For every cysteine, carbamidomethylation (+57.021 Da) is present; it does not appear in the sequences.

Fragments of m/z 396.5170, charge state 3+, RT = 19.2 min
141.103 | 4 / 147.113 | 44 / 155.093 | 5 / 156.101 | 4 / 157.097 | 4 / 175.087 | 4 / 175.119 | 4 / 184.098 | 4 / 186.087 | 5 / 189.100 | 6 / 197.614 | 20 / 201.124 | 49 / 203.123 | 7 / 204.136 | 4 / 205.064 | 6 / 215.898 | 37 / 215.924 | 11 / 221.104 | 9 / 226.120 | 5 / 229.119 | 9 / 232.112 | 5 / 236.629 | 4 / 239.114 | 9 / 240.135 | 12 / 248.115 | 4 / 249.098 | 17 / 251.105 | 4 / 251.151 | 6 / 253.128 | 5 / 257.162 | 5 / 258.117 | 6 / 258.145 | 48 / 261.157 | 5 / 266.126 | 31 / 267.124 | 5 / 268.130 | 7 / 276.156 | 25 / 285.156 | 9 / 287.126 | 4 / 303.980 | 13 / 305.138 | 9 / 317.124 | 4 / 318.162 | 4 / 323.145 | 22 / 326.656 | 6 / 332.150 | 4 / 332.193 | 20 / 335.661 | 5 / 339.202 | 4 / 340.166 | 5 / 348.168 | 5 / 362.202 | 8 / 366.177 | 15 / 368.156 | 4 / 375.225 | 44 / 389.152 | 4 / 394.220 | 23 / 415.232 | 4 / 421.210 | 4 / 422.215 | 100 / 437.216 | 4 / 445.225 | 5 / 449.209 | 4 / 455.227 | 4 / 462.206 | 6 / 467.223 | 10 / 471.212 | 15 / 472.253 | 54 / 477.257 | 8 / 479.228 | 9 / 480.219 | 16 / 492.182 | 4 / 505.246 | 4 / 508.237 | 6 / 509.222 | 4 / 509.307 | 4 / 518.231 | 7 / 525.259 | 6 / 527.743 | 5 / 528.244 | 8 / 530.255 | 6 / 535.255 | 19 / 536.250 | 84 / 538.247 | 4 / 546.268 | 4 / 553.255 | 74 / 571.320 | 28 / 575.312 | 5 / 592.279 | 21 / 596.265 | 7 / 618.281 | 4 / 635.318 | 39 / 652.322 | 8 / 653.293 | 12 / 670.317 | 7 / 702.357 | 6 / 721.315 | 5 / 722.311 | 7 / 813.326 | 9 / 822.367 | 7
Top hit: DIHTEGCVEK 99%
Modifications: only the fixed ones; Elemental formula: C48H78N14O19S; Precursor error: +0.3 ppm; Bonds covered: 8 of 9; Protein match: CD63 antigen (CD63, Q9XSK2); Position in protein: 184-193; Organism: Bos taurus; Residues the ladder does not order: D1-I2
Explained peaks: 147.113 y1 | 201.124 a2 | 229.119 b2 | 258.145 y2-H2O | 268.130 y4(2+) | 276.156 y2 | 348.168 b3-H2O | 366.177 b3 | 368.156 internal HTE | 375.225 y3 | 389.152 internal CVE | 449.209 b4-H2O | 467.223 b4 | 471.212 y8-H2O(2+) | 480.219 y8(2+) | 518.231 y4-NH3 | 527.743 y9-H2O(2+) | 528.244 y9-NH3(2+) | 535.255 y4 | 592.279 y5 | 596.265 b5 | 653.293 b6 | 721.315 y6 | 813.326 b7 | 822.367 y7

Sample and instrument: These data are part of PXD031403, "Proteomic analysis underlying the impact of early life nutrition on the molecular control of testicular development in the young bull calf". Sample species: Bos taurus. Conditions of this sample: material: testes parenchyma. The proteins had been digested by trypsin. The spectra come from Q Exactive, and fragmentation was by HCD.